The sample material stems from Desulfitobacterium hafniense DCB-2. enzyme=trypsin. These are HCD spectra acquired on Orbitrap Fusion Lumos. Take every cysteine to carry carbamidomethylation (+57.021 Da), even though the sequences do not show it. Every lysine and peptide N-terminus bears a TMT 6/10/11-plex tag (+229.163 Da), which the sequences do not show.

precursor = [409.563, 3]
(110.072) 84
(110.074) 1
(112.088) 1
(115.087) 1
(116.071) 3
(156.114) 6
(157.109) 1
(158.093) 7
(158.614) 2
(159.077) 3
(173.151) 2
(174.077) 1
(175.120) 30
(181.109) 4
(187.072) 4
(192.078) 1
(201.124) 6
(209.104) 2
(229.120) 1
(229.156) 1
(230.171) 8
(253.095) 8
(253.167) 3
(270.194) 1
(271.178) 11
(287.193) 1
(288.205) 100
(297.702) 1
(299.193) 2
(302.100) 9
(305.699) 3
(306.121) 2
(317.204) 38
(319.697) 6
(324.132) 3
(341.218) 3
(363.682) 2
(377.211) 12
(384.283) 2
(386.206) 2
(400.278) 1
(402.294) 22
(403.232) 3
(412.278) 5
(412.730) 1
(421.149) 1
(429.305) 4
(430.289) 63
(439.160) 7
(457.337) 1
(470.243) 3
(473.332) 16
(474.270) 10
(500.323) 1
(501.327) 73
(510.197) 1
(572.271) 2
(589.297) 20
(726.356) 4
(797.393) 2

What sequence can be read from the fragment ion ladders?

The precursor at m/z 409.563, charge 3+, has a neutral mass of 1225.667 Da.

The y series is read from the C-terminus and starts from water plus a proton (19.018):
y1 175.120: +156.102 = R
y2 288.205: +113.085 = L/I
y3 403.232: +115.027 = D
y4 474.270: +71.038 = A
y5 589.297: +115.027 = D
y6 726.356: +137.059 = H
y7 797.393: +71.037 = A
Final y -> MH+: 429.28 = perhaps L/I + S, or T + V, after taking off the terminal +229.16 (order unknown)

With a proton (1.007) as the starting point, the b ladder from the N-terminus reads:
b1 317.204: +316.197 = S with the terminal +229.16
b2 430.289: +113.085 = L/I
b3 501.327: +71.038 = A

With a calculated mass of 1225.662 Da, SLAHDADIR is the matched peptide. The masses do not tell L from I, so that choice is not read from the ladders.

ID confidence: high
Ion assignments: imm(H) = 110.072, imm(R-17) = 112.088, y1-18 = 157.109, y1-17 = 158.093, internal-DA-28 = 159.077, y1 = 175.120, internal-AH-28 = 181.109, internal-DA = 187.072, internal-DI-28 = 201.124, internal-AH = 209.104, internal-DI = 229.120, tag ion = 230.171, internal-HD = 253.095, y2-18 = 270.194, y2-17 = 271.178, y2 = 288.205, internal-DAD = 302.100, b1 = 317.204, b4(2+) = 319.697, internal-AHD = 324.132, y6(2+) = 363.682, b5(2+) = 377.211, y3-17 = 386.206, a2 = 402.294, y3 = 403.232, b2-18 = 412.278, b6(2+) = 412.730, b2 = 430.289, internal-HDAD = 439.160, b7(2+) = 470.243, a3 = 473.332, y4 = 474.270, b3 = 501.327, y5-17 = 572.271, y5 = 589.297, y6 = 726.356, y7 = 797.393